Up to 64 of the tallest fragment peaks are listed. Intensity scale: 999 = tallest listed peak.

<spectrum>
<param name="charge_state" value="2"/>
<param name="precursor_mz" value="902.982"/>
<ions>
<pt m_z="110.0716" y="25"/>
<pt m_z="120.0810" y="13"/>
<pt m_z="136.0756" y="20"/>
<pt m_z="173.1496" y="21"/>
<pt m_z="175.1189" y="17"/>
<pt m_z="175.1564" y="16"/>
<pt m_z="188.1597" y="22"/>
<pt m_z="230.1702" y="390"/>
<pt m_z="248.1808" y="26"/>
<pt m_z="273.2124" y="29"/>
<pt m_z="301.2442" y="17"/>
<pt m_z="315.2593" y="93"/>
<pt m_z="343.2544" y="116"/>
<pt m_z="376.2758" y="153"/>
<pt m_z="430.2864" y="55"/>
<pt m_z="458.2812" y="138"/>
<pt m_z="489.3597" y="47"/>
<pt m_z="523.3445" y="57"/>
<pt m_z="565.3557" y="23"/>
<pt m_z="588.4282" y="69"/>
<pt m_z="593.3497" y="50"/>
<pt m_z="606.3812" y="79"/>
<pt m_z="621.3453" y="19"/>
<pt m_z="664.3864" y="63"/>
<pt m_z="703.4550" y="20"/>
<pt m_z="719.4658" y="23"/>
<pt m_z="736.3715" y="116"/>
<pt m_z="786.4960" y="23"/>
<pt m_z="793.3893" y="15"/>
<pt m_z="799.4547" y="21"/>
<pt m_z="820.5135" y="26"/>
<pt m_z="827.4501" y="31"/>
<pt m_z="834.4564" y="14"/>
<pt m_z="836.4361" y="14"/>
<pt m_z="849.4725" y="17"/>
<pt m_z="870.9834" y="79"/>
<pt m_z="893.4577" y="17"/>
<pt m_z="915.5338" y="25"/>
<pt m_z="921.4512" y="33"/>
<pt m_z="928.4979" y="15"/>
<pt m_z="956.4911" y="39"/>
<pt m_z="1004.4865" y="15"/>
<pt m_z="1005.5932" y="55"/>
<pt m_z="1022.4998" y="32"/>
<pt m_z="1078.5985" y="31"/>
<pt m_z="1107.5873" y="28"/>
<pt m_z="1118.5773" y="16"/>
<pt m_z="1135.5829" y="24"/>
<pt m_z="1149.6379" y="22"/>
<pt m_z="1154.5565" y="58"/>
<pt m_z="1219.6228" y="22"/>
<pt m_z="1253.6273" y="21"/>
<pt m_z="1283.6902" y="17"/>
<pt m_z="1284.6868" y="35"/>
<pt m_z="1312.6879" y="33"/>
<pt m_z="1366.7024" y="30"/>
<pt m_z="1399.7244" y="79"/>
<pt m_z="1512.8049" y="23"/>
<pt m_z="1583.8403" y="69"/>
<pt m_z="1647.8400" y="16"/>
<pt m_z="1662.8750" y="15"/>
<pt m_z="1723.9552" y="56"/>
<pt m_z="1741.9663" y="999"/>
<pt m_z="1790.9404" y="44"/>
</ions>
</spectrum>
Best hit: [TMT6plex]-IDYDGQTIM[Oxidation]FK[TMT6plex], 99%
Mods: a TMT 6/10/11-plex tag on the N-terminus, oxidation on M9 and a TMT 6/10/11-plex tag on K11
Elemental formula: C76[13C]8H131N15[15N]2O24S
Calculated monoisotopic mass: 1803.9483 Da
Bonds covered: 10 of 10
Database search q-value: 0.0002
Observed mass: 1803.949 Da
Stretches of unproven order: none
Marked peaks: intact tag = 230.1702; y1 = 376.2758; b2 = 458.2812; b4 = 736.3715; b1 = 343.2544; a1 = 315.2593; y3-CH4SO = 606.3812; parent-CH4SO++ = 870.9834; y2 = 523.3445; y7-CH4SO = 1005.5932; a2 = 430.2864; a3 = 593.3497; b6 = 921.4512; b7 = 1022.4998; a8 = 1107.5873; y5-CH4SO = 820.5135; b8 = 1135.5829; y4-CH4SO = 719.4658; immonium Y = 136.0756; b3 = 621.3453; a6 = 893.4577; y9-CH4SO = 1283.6902; b5 = 793.3893; b7-H2O = 1004.4865; immonium F = 120.0810

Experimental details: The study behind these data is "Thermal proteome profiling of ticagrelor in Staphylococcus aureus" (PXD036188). This sample is of Staphylococcus aureus origin. The digest was prepared with trypsin. Data were collected on Q Exactive.